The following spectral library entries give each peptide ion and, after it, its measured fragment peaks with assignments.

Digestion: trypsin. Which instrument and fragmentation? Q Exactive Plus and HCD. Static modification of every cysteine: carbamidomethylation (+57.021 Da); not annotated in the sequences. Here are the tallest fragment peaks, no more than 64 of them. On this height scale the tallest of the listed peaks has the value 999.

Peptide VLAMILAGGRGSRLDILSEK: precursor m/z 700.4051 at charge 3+
147.112	125 [y_1+]
157.133	27 [internal LA-CO]
173.128	26 [internal LS-CO]
185.129	35 [internal LA]
185.164	557 [a_2+]
201.122	33 [internal LS]
203.084	25 [internal AM]
213.159	334 [b_2+]
228.133	39
258.143	47 [y_2-H2O+]
276.154	28 [y_2+]
284.195	184 [b_3+]
316.168	45 [internal LAM]
363.185	57 [y_3+]
415.237	36 [b_4+]
579.332	32
589.354	69 [y_5+]
606.340	24
629.684	51 [y_18+++]
649.850	71
667.379	111 [y_19+++]
694.389	49 [y_13++]
694.881	22
706.393	43
713.393	23
721.391	40 [y_14-NH3++]
722.393	45
729.901	75 [y_14++]
730.403	79 [y_14++ M+1]
748.394	34
755.925	91 [b_15++]
770.430	26
777.436	31 [y_15-H2O++]
777.932	57 [y_15-NH3++]
786.442	202 [y_15++]
834.482	50
835.959	22
842.984	208 [y_16++]
844.468	65
844.955	46
849.441	27
869.009	34 [b_17++]
869.512	41 [b_17++ M+1]
870.969	69
879.976	169
896.452	23
899.028	24
899.507	40 [y_17-H2O++]
903.521	37 [b_18-H2O++]
908.504	283 [y_17++]
912.524	36 [b_18++]
913.027	45 [b_18++ M+1]
927.510	39
935.017	105 [y_18-H2O++]
935.513	154 [y_18-NH3++]
944.022	999 [y_18++]
963.047	57
971.494	26
977.044	96 [b_19++]
986.054	40
991.562	28 [y_19-H2O++]
1000.564	259 [y_19++]
1100.620	30
1157.650	42
P(correct): 0.99